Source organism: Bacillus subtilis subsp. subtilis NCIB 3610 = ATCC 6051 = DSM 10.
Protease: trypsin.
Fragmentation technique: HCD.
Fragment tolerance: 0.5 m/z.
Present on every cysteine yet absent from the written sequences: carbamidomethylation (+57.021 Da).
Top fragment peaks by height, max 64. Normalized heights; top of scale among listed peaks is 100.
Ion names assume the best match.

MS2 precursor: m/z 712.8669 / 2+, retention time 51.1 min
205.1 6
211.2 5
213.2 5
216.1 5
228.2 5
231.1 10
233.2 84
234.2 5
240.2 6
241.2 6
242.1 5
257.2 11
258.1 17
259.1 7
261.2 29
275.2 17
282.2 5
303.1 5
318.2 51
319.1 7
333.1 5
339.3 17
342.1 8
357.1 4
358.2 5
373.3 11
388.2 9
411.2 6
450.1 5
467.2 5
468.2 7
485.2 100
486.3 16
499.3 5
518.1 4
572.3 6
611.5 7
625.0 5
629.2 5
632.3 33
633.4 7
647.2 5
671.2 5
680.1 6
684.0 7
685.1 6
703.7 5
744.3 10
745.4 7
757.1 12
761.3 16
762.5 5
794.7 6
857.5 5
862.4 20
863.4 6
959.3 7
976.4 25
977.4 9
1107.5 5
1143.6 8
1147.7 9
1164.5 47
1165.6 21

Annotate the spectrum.
485.2 y4
233.2 a2
318.2 b3
1164.5 y10
632.3 y5
261.2 b2
976.4 y8
1165.6 y10 M+1
862.4 y7
258.1 y2-NH3
275.2 y2
761.3 y6
486.3 y4 M+1
257.2 y2-H2O
744.3 y6-NH3
388.2 y3
977.4 y8 M+1
468.2 y4-NH3
959.3 y8-NH3
633.4 y5 M+1
863.4 y7 M+1
1107.5 y9
647.2 b6-NH3
467.2 y4-H2O
762.5 y6 M+1

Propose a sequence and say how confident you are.
LFGMNTEFPLQK
Certainty: 99%
Other candidates: n/a

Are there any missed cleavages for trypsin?
None present.

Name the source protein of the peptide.
Probable anti-sigma-M factor YhdL (yhdL, O07581), residues 137 to 148.